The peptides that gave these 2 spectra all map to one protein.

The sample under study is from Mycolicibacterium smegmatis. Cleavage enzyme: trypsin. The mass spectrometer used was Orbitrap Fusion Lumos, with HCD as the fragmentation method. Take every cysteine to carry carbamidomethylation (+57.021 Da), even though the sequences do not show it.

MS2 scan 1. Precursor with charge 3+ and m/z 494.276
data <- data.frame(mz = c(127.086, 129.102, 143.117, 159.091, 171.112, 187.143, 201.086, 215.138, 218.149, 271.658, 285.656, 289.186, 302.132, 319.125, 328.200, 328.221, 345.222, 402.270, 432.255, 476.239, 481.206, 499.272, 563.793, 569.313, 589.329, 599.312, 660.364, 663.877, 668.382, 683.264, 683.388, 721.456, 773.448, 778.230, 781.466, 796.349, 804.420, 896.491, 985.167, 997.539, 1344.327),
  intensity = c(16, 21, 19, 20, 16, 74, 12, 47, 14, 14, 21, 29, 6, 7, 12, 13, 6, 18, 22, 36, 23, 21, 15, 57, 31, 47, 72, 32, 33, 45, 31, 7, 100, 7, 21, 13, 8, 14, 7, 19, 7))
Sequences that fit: {"LGIAETDLVHSGIR": "very high"}
Fragment matches: a2 143.117, b2 171.112, internal AET 302.132, y3-NH3 328.200, y3 345.222, y4 432.255, y9^2 499.272, y10^2 563.793, y5 569.313, y11^2 599.312, y6 668.382, y7 781.466, y8 896.491, y9 997.539
Another precursor seems to contribute: CLKAPILSDSSCK (3+, m/z 493.58): y4 481.206, y6 683.264, b6 683.388, y7 796.349

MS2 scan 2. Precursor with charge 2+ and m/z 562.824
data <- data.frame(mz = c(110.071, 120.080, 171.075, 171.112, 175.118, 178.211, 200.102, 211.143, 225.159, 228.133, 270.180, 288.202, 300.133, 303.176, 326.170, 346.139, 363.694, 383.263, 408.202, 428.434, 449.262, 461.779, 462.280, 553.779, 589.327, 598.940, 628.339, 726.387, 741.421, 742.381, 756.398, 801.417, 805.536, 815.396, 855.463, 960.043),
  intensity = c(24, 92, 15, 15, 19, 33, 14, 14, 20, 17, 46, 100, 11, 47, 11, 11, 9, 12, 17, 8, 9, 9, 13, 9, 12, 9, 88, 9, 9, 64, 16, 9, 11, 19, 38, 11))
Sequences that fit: {"LGVINPLDQR": "very high"}
Fragment matches: b2 171.112, y1 175.118, b3 270.180, y2 303.176, internal PLD 326.170, b4 383.263, y5 628.339, y6 742.381, y7 855.463

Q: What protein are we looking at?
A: Pyruvate ferredoxin/flavodoxin oxidoreductase family protein (MSMEG_5100, A0R2G2).

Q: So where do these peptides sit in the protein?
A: LGIAETDLVHSGIR (303-316), LGVINPLDQR (320-329).

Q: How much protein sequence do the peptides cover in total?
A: 24 of 1161 residues; coverage 2%.